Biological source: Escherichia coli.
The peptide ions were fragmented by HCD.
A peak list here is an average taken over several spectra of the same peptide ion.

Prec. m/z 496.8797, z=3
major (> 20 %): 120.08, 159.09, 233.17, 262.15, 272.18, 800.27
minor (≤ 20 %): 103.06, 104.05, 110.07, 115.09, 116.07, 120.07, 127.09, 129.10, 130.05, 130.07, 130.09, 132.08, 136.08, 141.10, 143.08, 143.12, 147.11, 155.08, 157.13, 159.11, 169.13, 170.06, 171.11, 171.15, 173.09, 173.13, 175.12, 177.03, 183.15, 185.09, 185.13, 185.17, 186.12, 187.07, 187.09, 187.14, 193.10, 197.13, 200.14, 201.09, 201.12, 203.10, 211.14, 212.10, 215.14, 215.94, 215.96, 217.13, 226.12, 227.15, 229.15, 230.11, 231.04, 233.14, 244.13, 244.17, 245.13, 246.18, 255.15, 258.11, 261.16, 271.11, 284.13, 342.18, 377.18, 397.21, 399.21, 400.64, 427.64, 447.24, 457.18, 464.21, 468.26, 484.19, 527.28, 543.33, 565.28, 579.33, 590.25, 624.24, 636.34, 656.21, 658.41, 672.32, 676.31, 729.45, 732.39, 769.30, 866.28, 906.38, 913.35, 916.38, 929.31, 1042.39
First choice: FLWIGC[Glutathione]SDSR
Certainty: confident, 99%
Share of listed intensity explained: 39%
Species: Escherichia coli
What each peak is: {"F immonium": 120.08, "W immonium": 159.09, "y1": 175.12, "a2": 233.17, "y2-NH3": 245.13, "b2": 261.16, "y2": 262.15, "y3": 377.18, "y5-H2O^2": 427.64, "b3": 447.24, "y4": 464.21, "y6": 929.31, "y7": 1042.39}